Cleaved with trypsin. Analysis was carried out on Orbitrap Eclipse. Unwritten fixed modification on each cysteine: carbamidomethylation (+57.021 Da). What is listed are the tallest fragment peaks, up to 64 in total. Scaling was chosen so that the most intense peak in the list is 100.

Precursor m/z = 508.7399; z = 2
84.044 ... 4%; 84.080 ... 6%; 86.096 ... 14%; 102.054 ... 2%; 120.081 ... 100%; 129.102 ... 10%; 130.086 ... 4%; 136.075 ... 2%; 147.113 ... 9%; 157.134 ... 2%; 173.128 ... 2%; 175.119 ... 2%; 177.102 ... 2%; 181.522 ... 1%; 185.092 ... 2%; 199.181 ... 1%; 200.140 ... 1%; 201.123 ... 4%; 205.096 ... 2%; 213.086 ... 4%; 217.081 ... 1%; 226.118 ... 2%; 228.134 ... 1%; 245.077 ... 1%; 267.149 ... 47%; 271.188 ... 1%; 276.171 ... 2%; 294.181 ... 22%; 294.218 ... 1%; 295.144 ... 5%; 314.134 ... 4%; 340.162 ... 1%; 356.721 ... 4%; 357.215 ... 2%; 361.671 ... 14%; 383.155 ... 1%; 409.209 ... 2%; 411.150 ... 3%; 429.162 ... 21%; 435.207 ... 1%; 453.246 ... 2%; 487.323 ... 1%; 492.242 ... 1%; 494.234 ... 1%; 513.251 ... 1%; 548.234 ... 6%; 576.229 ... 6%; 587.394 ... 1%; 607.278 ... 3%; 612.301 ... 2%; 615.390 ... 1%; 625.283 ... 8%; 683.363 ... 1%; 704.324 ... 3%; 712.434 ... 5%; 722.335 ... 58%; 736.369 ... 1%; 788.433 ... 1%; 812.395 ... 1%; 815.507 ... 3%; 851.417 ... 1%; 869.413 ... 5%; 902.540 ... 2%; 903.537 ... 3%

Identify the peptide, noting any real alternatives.
FFPDTDFK
Confidence: very strong
Other possibilities: none found

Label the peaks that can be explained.
m/z 120.081: immonium F
m/z 722.335: y6
m/z 267.149: a2
m/z 294.181: y2
m/z 429.162: internal-PDTD
m/z 361.671: y6^2
m/z 129.102: y1-H2O
m/z 147.113: y1
m/z 625.283: y5
m/z 84.080: immonium K-NH3
m/z 576.229: internal-PDTDF
m/z 295.144: b2
m/z 213.086: internal-PD
m/z 130.086: y1-NH3
m/z 314.134: internal-PDT
m/z 704.324: y6-H2O
m/z 607.278: y5-H2O
m/z 409.209: y3
m/z 276.171: y2-H2O
m/z 185.092: internal-PD-CO
m/z 217.081: internal-DT
m/z 492.242: y4-H2O
m/z 435.207: y7^2